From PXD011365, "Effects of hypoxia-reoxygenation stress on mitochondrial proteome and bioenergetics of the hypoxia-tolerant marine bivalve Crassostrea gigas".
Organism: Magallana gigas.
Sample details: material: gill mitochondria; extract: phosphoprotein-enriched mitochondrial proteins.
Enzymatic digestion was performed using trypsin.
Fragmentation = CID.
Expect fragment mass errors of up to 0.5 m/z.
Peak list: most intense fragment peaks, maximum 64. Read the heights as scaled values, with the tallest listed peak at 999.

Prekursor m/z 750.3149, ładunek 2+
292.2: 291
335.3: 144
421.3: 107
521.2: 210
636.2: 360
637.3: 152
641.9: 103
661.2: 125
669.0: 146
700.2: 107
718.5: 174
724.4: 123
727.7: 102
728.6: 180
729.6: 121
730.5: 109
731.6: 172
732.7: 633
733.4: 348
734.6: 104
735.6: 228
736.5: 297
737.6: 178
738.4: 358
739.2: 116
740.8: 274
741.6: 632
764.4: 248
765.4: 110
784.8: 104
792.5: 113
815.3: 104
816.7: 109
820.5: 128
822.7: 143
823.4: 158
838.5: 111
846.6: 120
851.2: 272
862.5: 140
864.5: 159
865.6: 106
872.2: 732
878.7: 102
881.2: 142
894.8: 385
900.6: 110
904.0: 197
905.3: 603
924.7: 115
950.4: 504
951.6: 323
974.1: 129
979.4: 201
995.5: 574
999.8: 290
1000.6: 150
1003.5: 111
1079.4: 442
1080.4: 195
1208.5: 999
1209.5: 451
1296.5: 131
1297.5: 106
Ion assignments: 1208.5 is y9 | 741.6 is parent-H2O 2+ | 950.4 is y7 | 1209.5 is y9 13C | 1079.4 is y8 | 636.2 is y5 | 951.6 is y7 13C | 292.2 is b2 | 764.4 is y6 | 521.2 is y4 | 979.4 is b7 | 1080.4 is y8 13C | 637.3 is y5 13C | 669.0 is y10 2+ | 335.3 is y3 | 1296.5 is b9 | 765.4 is y6 13C | 421.3 is b3 | 1297.5 is b9 13C
ID: YQEEWQDWMGK
Assignment confidence: firm, 99%
Could also be: none
Modified residues: none
Molecular formula: C68H90N16O21S
Calculated mass: 1498.6187 Da
Mass error: -2.3 ppm
Backbone bonds with an ion: 9 of 10
Protein match: Transcription factor A, mitochondrial (A0A8W8JSA6)
Residues: 228-238
Neutral mass: 1498.615 Da
Residues the ladder does not order: G10-K11